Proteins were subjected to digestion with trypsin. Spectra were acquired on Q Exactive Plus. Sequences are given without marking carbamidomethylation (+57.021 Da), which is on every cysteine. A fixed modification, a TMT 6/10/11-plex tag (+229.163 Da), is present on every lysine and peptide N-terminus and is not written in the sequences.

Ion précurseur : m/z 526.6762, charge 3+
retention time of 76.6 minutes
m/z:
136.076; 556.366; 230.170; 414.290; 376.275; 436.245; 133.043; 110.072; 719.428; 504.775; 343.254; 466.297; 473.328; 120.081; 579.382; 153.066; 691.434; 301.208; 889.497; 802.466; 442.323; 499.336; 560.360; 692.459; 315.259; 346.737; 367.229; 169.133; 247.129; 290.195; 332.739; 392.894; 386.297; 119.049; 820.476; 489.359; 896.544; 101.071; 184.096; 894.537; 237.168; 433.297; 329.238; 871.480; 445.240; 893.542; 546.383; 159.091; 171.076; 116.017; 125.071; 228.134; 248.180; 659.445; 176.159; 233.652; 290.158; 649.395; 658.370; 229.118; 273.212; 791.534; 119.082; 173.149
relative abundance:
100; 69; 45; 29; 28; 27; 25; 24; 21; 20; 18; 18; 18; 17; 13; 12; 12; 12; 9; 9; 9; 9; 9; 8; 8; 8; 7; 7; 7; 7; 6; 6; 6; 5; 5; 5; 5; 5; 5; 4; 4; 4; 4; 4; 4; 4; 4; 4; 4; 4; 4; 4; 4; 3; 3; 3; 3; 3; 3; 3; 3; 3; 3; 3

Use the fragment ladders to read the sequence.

Precursor neutral mass is 1577.007 Da (m/z 526.6762, charge state 3+).

y ladder, starting at 19.018 for water plus a proton, read from the C-terminus:
y1 376.275: +357.257 = K(+229.16)
y2 473.328: +97.053 = P
y3 560.360: +87.032 = S
From the last y ion to the intact peptide (MH+): 1017.65 = unidentified residues

For the b series, read from the N-terminus and start from a proton (1.007):
b1 329.238: +328.231 = V with the terminal +229.16
b2 466.297: +137.059 = H
b3 579.382: +113.085 = L/I
b4 692.459: +113.077 = L/I
b5 791.534: +99.075 = V

The complement of y 560.360 lies 227.13 from b 791.534: a mass that would fit A + R, or L/I + N, or Q + V

These singly charged ions give only part of the sequence: VHLLV<gap 227.13>SPK. I and L are not distinguished.

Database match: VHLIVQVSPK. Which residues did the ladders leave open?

Gap 227.13 -> QV (227.127)
Its calculated mass is 1577.007 Da, and the precursor gives 1577.007.

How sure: near certain, 99%
Ion assignments:
ion	m/z
whole tag	230.170
y1	376.275
immonium H	110.072
b2	466.297
y2	473.328
b3	579.382
y3	560.360
b4	692.459
b4(2+)	346.737
b3(2+)	290.195
immonium Q	101.071
y2(2+)	237.168
b1	329.238
b2(2+)	233.652
b5	791.534